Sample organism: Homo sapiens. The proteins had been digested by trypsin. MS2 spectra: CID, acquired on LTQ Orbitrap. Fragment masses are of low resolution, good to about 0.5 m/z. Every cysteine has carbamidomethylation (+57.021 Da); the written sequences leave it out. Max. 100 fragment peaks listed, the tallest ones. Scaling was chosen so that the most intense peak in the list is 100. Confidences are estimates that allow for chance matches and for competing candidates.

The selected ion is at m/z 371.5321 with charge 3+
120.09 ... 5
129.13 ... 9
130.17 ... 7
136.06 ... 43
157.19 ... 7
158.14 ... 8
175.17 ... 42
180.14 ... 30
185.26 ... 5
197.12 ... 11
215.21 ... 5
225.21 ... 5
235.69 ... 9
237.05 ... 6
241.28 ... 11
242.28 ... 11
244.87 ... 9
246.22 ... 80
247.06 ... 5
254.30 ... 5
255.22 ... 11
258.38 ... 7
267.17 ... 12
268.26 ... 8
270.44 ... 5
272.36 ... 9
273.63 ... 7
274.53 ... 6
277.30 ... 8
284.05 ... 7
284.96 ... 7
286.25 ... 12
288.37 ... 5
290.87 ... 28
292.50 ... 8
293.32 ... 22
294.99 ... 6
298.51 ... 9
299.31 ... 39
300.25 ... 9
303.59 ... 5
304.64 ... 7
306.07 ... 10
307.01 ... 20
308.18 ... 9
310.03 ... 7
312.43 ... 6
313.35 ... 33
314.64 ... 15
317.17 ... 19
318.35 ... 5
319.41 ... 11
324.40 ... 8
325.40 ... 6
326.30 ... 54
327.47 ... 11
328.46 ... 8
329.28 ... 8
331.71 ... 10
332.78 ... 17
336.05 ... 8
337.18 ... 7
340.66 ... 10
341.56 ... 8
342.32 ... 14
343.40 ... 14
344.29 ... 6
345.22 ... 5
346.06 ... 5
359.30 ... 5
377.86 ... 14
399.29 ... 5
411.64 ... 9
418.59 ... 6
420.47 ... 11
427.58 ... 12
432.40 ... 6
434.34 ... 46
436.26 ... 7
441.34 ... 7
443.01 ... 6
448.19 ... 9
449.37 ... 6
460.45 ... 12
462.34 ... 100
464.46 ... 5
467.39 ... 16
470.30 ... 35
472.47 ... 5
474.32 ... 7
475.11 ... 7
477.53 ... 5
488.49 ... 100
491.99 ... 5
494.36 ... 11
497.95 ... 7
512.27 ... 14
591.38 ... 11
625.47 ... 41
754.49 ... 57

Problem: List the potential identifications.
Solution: GKYLYEIAR [almost certain, 99%]

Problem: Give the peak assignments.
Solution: 136.06 (imm(Y)); 157.19 (y1-H2O); 158.14 (y1-NH3 or a2); 175.17 (y1); 244.87 (y4^2); 246.22 (y2); 313.35 (b5^2); 326.30 (y5^2); 342.32 (y3-NH3); 359.30 (y3); 377.86 (b6^2); 434.34 (b7^2); 462.34 (b4); 464.46 (y7^2); 488.49 (y4); 625.47 (b5); 754.49 (b6)

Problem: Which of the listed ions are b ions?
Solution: b4, b5, b6 and b7.

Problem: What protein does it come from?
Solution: Albumin (ALB, P02769, Bos taurus), residues 159 to 167.